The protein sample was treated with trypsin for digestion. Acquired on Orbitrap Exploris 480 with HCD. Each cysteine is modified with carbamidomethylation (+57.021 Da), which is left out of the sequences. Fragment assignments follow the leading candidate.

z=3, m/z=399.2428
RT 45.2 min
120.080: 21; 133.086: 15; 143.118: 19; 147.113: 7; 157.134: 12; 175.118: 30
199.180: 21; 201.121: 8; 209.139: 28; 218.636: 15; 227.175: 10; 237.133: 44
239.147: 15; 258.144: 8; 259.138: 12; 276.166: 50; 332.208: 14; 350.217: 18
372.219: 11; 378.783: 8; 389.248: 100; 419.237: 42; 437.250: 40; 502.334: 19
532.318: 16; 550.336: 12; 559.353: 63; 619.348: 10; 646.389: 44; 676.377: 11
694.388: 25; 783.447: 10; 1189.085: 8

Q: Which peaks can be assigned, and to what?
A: 175.118 (y1), 276.166 (y2), 389.248 (y3), 502.334 (y4), 559.353 (y5), 646.389 (y6), 237.133 (b2), 350.217 (b3), 437.250 (b4), 550.336 (b5), 694.388 (b7), 259.138 (y2-NH3), 372.219 (y3-NH3), 332.208 (b3-H2O), 419.237 (b4-H2O), 532.318 (b5-H2O), 619.348 (b6-H2O), 676.377 (b7-H2O), 209.139 (a2), 199.180 (int. LL-CO), 201.121 (int. LS), 227.175 (int. LL), 258.144 (int. LSG)

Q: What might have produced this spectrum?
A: HVLSLSGLLTR
Chance of being right: 0.99

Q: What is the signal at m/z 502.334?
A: m/z 502.334 is labelled y4, which refers to the last 4 residues (LLTR), charge 1+.

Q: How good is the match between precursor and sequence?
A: Using the theoretical m/z of 399.2434, one obtains an error of -1.6 ppm.